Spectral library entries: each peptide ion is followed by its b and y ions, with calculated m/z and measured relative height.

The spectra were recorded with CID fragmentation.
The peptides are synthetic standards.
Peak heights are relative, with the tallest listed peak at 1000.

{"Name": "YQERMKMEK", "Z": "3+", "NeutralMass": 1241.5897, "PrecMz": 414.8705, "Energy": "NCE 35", "peaks": [[138.581, 1, "y2++"], [147.113, 167, "y1"], [204.102, 6, "y3++"], [268.149, 10, "y4++"], [276.155, 47, "y2"], [289.140, 31, "b4++"], [292.129, 340, "b2"], [354.660, 45, "b5++"], [407.196, 124, "y3"], [418.708, 2, "b6++"], [421.172, 52, "b3"], [484.228, 89, "b7++"], [535.291, 91, "y4"], [540.270, 1000, "y8++"], [548.749, 460, "b8++"], [577.273, 27, "b4"], [666.331, 23, "y5"], [708.313, 36, "b5"], [822.432, 3, "y6"], [836.408, 44, "b6"], [951.475, 16, "y7"], [967.449, 4, "b7"], [1079.534, 1, "y8"]]}

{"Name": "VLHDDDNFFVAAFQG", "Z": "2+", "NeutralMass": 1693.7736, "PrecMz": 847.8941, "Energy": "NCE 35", "peaks": [[350.219, 11, "b3"], [351.166, 249, "y3"], [405.175, 15, "b7++"], [422.203, 111, "y4"], [465.246, 8, "b4"], [493.241, 326, "y5"], [552.243, 17, "b9++"], [580.273, 24, "b5"], [592.309, 188, "y6"], [601.777, 18, "b10++"], [637.296, 222, "b11++"], [672.815, 667, "b12++"], [695.299, 36, "b6"], [739.377, 298, "y7"], [746.349, 572, "b13++"], [809.342, 78, "b7"], [810.378, 912, "b14++"], [886.446, 29, "y8"], [956.411, 279, "b8"], [1000.489, 20, "y9"], [1103.479, 347, "b9"], [1115.516, 10, "y10"], [1202.548, 1000, "b10"], [1230.543, 4, "y11"], [1273.585, 482, "b11"], [1344.622, 655, "b12"], [1345.570, 585, "y12"], [1491.690, 345, "b13"]]}

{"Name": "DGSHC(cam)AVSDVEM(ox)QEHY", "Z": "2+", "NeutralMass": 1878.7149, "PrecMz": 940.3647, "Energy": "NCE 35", "peaks": [[319.140, 100, "y2"], [397.147, 81, "b4"], [448.183, 45, "y3"], [465.175, 5, "b9++"], [557.177, 171, "b5"], [576.241, 42, "y4"], [577.227, 15, "y9++"], [579.230, 8, "b11++"], [628.214, 208, "b6"], [662.280, 22, "y11++"], [723.277, 203, "y5"], [727.283, 558, "b7"], [742.295, 53, "y12++"], [781.298, 54, "b14++"], [810.825, 194, "y13++"], [814.315, 160, "b8"], [849.828, 465, "b15++"], [852.319, 260, "y6"], [854.341, 86, "y14++"], [882.851, 1000, "y15++"], [929.342, 201, "b9"]]}

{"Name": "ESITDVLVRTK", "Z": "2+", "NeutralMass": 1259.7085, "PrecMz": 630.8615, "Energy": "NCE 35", "peaks": [[217.082, 61, "b2"], [248.160, 91, "y2"], [308.711, 6, "y5++"], [330.166, 61, "b3"], [358.245, 62, "y6++"], [404.262, 561, "y3"], [415.758, 56, "y7++"], [431.214, 35, "b4"], [466.282, 323, "y8++"], [503.330, 619, "y4"], [507.285, 12, "b9++"], [522.824, 365, "y9++"], [546.241, 152, "b5"], [557.809, 62, "b10++"], [566.340, 455, "y10++"], [616.414, 878, "y5"], [645.309, 38, "b6"], [715.482, 1000, "y6"], [758.393, 63, "b7"], [830.509, 543, "y7"], [857.461, 35, "b8"], [931.557, 665, "y8"], [1013.563, 200, "b9"], [1044.641, 59, "y9"], [1114.610, 96, "b10"], [1131.673, 8, "y10"]]}

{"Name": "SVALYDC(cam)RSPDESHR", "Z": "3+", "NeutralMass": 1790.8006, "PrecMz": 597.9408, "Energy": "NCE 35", "peaks": [[175.119, 5, "y1"], [187.108, 46, "b2"], [200.109, 1, "y3++"], [258.145, 76, "b3"], [264.630, 3, "y4++"], [312.178, 6, "y2"], [322.143, 1, "y5++"], [371.229, 53, "b4"], [399.210, 10, "y3"], [414.186, 9, "y7++"], [483.229, 27, "b8++"], [526.745, 24, "b9++"], [528.253, 21, "y4"], [534.292, 22, "b5"], [572.252, 115, "y9++"], [629.765, 156, "y10++"], [643.279, 3, "y5"], [649.319, 16, "b6"], [697.306, 2, "b12++"], [711.297, 519, "y11++"], [740.332, 26, "y6"], [767.839, 246, "y12++"], [803.357, 1000, "y13++"], [809.350, 10, "b7"], [809.352, 10, "b14++"], [827.364, 6, "y7"], [852.892, 15, "y14++"], [965.451, 2, "b8"], [1052.483, 6, "b9"], [1264.563, 2, "b11"]]}

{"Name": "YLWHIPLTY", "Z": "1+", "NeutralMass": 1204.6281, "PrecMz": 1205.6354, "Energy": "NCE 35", "peaks": [[396.213, 14, "y3"], [463.234, 11, "b3"], [493.266, 38, "y4"], [600.293, 164, "b4"], [606.350, 26, "y5"], [713.377, 1000, "b5"], [743.409, 32, "y6"], [810.430, 14, "b6"], [923.514, 39, "b7"], [929.488, 38, "y7"], [1024.562, 250, "b8"], [1042.572, 120, "y8"]]}

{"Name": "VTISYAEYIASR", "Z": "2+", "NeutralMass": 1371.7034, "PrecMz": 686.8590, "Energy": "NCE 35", "peaks": [[201.123, 35, "b2"], [262.151, 266, "y2"], [314.207, 33, "b3"], [333.188, 396, "y3"], [401.239, 86, "b4"], [405.211, 10, "y7++"], [446.272, 309, "y4"], [486.743, 37, "y8++"], [530.259, 9, "y9++"], [564.303, 151, "b5"], [586.801, 371, "y10++"], [609.336, 337, "y5"], [635.340, 62, "b6"], [637.325, 68, "y11++"], [738.378, 435, "y6"], [764.383, 77, "b7"], [809.415, 1000, "y7"], [927.446, 64, "b8"], [972.479, 400, "y8"], [1040.530, 159, "b9"], [1059.510, 679, "y9"], [1111.567, 233, "b10"], [1172.595, 327, "y10"], [1198.599, 58, "b11"], [1273.642, 35, "y11"]]}

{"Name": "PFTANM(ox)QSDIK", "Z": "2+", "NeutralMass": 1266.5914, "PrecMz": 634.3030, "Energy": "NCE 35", "peaks": [[245.128, 200, "b2"], [260.197, 368, "y2"], [346.176, 139, "b3"], [369.179, 1, "y6++"], [375.224, 59, "y3"], [417.213, 52, "b4"], [426.200, 19, "y7++"], [461.719, 12, "y8++"], [462.256, 121, "y4"], [512.242, 69, "y9++"], [531.256, 37, "b5"], [585.777, 114, "y10++"], [590.314, 110, "y5"], [678.292, 34, "b6"], [737.350, 118, "y6"], [806.350, 42, "b7"], [851.393, 338, "y7"], [893.382, 26, "b8"], [922.430, 336, "y8"], [1008.409, 773, "b9"], [1023.478, 1000, "y9"], [1121.493, 133, "b10"], [1170.546, 101, "y10"]]}

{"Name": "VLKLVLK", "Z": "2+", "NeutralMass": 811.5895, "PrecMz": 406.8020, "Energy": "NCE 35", "peaks": [[147.113, 83, "y1"], [213.160, 185, "b2"], [260.197, 52, "y2"], [277.207, 1, "b5++"], [300.726, 60, "y5++"], [341.255, 25, "b3"], [357.268, 156, "y6++"], [359.265, 54, "y3"], [454.339, 85, "b4"], [472.349, 202, "y4"], [553.407, 63, "b5"], [600.444, 1000, "y5"], [666.491, 188, "b6"], [713.528, 169, "y6"]]}

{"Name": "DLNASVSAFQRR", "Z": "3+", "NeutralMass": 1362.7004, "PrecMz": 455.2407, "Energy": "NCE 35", "peaks": [[166.114, 1, "y2++"], [175.119, 3, "y1"], [229.118, 86, "b2"], [230.143, 9, "y3++"], [303.677, 1, "y4++"], [331.220, 2, "y2"], [339.196, 3, "y5++"], [343.161, 20, "b3"], [382.712, 25, "y6++"], [414.198, 21, "b4"], [432.246, 56, "y7++"], [459.279, 1, "y3"], [475.762, 137, "y8++"], [501.230, 5, "b5"], [511.281, 197, "y9++"], [568.302, 1000, "y10++"], [595.302, 1, "b11++"], [600.299, 3, "b6"], [606.347, 1, "y4"], [624.844, 5, "y11++"], [677.384, 1, "y5"], [687.331, 1, "b7"], [764.416, 1, "y6"], [905.436, 1, "b9"]]}

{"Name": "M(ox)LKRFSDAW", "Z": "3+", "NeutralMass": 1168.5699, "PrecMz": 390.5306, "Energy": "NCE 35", "peaks": [[195.114, 2, "b3++"], [205.097, 188, "y1"], [261.127, 9, "b2"], [273.165, 2, "b4++"], [276.134, 16, "y2"], [346.699, 6, "b5++"], [390.215, 2, "b6++"], [447.729, 56, "b7++"], [455.233, 4, "y7++"], [478.193, 7, "y4"], [483.247, 1000, "b8++"], [511.775, 24, "y8++"], [545.323, 6, "b4"], [625.262, 1, "y5"], [692.391, 1, "b5"], [781.363, 1, "y6"], [894.450, 1, "b7"]]}

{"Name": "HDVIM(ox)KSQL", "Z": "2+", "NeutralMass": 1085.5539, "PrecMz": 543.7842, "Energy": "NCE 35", "peaks": [[233.126, 1, "b4++"], [238.147, 1, "y4++"], [253.093, 544, "b2"], [260.160, 65, "y2"], [347.193, 77, "y3"], [352.162, 260, "b3"], [368.207, 12, "y6++"], [370.692, 16, "b6++"], [414.208, 51, "b7++"], [465.246, 353, "b4"], [475.255, 171, "y8++"], [475.287, 171, "y4"], [478.237, 1000, "b8++"], [612.281, 450, "b5"], [622.323, 202, "y5"], [735.407, 402, "y6"], [740.376, 317, "b6"], [827.408, 58, "b7"], [834.475, 508, "y7"], [949.502, 294, "y8"], [955.467, 18, "b8"]]}

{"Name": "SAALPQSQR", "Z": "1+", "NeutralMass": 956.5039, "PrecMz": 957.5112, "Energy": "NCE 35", "peaks": [[303.178, 74, "y2"], [343.198, 50, "b4"], [390.210, 138, "y3"], [440.250, 118, "b5"], [518.268, 50, "y4"], [568.309, 108, "b6"], [615.321, 1000, "y5"], [655.341, 44, "b7"], [728.405, 331, "y6"], [783.400, 90, "b8"], [799.442, 184, "y7"], [870.479, 182, "y8"]]}